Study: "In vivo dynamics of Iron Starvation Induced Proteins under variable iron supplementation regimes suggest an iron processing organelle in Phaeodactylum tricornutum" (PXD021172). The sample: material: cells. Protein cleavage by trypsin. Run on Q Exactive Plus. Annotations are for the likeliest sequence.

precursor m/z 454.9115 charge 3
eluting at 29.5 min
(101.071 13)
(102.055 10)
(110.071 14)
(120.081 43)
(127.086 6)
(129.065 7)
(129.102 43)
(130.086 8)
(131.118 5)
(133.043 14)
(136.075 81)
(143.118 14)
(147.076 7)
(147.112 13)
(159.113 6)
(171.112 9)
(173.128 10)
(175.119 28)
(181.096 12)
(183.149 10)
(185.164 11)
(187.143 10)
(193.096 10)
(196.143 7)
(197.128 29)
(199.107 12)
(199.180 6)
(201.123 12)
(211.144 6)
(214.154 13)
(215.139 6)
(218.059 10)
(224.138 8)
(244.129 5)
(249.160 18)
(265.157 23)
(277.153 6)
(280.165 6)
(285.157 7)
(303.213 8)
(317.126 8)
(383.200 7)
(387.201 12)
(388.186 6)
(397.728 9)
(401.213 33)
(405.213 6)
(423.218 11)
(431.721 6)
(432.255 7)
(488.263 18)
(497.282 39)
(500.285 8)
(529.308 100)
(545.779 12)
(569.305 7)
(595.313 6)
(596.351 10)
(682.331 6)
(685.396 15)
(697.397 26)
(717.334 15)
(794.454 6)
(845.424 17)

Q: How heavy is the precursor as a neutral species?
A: 1361.713 Da, the result of (m/z minus 1.00728) times 3.

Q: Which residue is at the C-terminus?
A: Residue: lysine (K).

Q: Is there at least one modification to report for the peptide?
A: Yep: carbamidomethylation on C5.

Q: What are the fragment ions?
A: y(1)+ +K at 147.112; y(2)+ +R at 303.213; y(3)+ +E at 432.255; y(4)+ +P at 529.308; y(4)++ at 265.157; y(6)+ +GV at 685.396; y(7)+ +C[Carbamidomethyl] at 845.424; y(7)++ at 423.218; b(3)+ +QLY at 405.213; y(1)-H2O+ at 129.102; y(1)-NH3+ at 130.086; b(2)-H2O+ at 224.138; b(3)-H2O+ at 387.201; b(3)-NH3+ at 388.186; b(4)-H2O+ at 500.285; b(6)-H2O+ at 717.334; a(1)+ at 101.071; a(2)+ at 214.154; int(C[Carbamidomethyl]GV) at 317.126; int(PER) at 383.200; imm(E) at 102.055; imm(C(cam)) at 133.043; imm(Y) at 136.075

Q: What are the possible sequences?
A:
1) QLYLC[Carbamidomethyl]GVPERK [high, 99%]